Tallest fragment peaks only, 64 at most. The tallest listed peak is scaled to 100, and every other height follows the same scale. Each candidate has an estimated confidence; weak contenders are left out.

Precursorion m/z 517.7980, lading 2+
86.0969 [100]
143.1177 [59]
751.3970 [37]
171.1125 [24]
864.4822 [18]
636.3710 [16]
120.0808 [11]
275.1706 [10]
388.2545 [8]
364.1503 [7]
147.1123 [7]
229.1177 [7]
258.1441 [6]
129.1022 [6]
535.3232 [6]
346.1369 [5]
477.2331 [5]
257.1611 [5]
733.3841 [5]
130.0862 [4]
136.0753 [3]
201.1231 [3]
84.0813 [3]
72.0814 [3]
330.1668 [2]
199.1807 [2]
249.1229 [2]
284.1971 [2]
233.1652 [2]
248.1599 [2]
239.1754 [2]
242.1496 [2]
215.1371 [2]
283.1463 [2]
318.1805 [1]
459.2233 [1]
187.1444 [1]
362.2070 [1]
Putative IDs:
1. GLIDTFLQK 0.99
Cleavages seen: 7 of 8; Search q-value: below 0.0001; From protein: Luciferin 4-monooxygenase (100121108, A0A7M7G9N2); Protein positions: 342-350; Protein's organism: Nasonia vitripennis; Measured neutral mass: 1033.581 Da
Peaks accounted for: 84.08: imm. K-NH3; 86.10: imm. L/I; 120.08: imm. F; 129.10: y1-H2O; 130.09: y1-NH3; 143.12: a2; 147.11: y1; 171.11: b2; 201.12: int. ID-CO; 229.12: int. ID; 242.15: int. LQ; 249.12: int. TF; 257.16: y2-H2O; 258.14: y2-NH3; 275.17: y2; 284.20: b3; 330.17: int. IDT; 346.14: int. DTF-H2O; 362.21: int. TFL; 364.15: int. DTF; 388.25: y3; 477.23: int. IDTF; 535.32: y4; 636.37: y5; 733.38: y6-H2O; 751.40: y6; 864.48: y7

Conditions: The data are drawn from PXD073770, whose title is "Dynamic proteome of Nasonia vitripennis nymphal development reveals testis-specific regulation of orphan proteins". The sample is from Nasonia vitripennis. Digest: trypsin. The spectra were recorded on Q Exactive HF.